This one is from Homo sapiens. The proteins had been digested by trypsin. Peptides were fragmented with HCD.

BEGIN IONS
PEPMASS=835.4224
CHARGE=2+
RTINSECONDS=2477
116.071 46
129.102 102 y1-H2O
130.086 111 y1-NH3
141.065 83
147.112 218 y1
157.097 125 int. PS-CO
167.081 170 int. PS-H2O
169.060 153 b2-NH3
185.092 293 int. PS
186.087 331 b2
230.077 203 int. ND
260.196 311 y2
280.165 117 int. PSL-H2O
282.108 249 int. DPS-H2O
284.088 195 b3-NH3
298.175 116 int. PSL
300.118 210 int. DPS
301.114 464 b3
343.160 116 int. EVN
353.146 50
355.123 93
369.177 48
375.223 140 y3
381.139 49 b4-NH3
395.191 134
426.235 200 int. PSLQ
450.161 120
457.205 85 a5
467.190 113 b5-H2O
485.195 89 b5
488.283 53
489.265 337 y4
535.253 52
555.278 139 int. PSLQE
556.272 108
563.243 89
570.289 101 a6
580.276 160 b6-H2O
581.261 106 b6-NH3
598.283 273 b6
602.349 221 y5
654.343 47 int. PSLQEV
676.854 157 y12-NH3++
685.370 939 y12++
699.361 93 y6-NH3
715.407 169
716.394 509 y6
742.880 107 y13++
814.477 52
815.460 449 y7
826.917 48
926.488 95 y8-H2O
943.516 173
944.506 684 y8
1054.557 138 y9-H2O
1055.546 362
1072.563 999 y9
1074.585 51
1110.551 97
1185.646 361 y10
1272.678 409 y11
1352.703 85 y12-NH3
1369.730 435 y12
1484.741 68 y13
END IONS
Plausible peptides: {"ANDPSLQEVNLNN(+0.98)IK": 0.98}
Precursor error: -1.0 ppm
Bond coverage: 13 of 14
From protein: Tropomodulin-2 (TMOD2, Q9NZR1)
Order taken from the database: A1-N2